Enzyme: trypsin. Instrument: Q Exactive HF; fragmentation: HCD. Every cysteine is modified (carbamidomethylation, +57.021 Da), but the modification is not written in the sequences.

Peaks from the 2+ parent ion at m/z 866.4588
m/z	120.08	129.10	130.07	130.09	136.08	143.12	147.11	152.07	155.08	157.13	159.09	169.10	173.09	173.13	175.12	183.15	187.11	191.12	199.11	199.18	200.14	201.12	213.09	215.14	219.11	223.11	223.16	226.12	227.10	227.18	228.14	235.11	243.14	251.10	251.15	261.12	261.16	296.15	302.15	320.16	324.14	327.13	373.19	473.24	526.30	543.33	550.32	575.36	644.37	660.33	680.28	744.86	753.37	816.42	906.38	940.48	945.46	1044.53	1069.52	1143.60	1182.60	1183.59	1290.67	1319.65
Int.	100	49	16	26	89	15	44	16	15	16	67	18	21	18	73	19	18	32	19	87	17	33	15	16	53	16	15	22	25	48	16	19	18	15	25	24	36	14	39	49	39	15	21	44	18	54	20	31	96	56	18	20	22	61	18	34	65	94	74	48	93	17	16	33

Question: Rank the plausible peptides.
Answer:
1) LIWHLESYDVTSIR | 0.99

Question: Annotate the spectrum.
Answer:
imm Y	136.08
imm W	159.09
y1	175.12
a2	199.18
b2	227.18
b4	550.32
y5	575.36
y11(2+)	660.33
y12-NH3(2+)	744.86
y12(2+)	753.37
y8	940.48
y9	1069.52
y10	1182.60
y11	1319.65

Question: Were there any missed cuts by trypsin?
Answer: No, none.

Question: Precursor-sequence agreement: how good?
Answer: The deviation from the calculated m/z of 866.4569 is +2.2 ppm.

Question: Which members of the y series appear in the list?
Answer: y1, y5, y8, y9, y10, y11 and y12.